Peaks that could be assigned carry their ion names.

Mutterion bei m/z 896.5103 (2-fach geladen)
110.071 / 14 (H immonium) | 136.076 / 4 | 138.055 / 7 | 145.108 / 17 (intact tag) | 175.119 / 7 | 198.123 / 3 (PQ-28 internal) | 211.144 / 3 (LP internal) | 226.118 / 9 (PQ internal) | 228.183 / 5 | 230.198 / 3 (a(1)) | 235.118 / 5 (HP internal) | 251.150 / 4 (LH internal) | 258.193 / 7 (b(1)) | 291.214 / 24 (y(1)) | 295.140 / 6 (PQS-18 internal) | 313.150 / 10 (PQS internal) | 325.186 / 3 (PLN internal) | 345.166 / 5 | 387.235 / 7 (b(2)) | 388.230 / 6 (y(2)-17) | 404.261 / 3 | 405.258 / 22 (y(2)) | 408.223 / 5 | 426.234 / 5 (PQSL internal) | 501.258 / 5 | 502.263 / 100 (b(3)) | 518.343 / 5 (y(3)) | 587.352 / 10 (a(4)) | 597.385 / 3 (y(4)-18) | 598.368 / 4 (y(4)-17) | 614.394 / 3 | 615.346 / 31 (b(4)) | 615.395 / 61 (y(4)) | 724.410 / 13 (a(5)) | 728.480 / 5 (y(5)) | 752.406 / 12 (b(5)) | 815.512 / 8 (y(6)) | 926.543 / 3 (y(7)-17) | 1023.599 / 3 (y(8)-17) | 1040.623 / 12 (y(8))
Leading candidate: (itraq4)-LEDLHPQSLPLNK(itraq4)
Reliability: confident, 99%
PTMs: an iTRAQ 4-plex tag on the N-terminus and an iTRAQ 4-plex tag on K13
Chemical formula: C75[13C]6H134N20[15N]2O23
Explained intensity: 90%
Bond coverage: 11 of 12
Taxon: Mus musculus
Precursor neutral mass: 1791.006 Da

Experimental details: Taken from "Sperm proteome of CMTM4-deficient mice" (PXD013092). Species: Mus musculus. Recorded for this sample: material: sperm; itraq mix: Cmtm4 knockout and wild type. Digestion protease: trypsin. Analysis was carried out on Q Exactive.